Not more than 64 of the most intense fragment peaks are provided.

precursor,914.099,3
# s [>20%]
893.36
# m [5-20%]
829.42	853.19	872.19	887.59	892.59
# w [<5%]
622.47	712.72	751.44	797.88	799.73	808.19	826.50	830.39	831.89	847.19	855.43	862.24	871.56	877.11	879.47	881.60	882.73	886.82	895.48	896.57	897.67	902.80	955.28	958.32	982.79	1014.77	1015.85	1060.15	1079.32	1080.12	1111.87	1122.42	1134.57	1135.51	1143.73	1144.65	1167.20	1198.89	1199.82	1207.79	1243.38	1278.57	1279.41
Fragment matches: 893.36: y(15) 2+; 853.19: y(22) 3+; 1014.77: y(17) 2+; 1079.32: y(18) 2+; 1143.73: y(19) 2+
Rank 1: LAAAQEEIEKSM[+15.9949]STLNEKENEM[+15.9949]GR (secure, 99%)
Formula: C110H186N32O45S2; Intensity explained: 55%; Backbone bonds with an ion: 5 of 23; Residues the ladder does not order: L1-A2, A3-Q5, I8-E9, K10-R24

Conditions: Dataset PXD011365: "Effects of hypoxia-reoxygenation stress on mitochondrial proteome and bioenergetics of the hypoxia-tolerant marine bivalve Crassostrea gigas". The origin of the sample is Magallana gigas. Sample details: material: gill mitochondria. The proteins were cleaved with trypsin. The technique used to fragment the peptides was CID. MS2 resolution: low (0.5 m/z tolerance).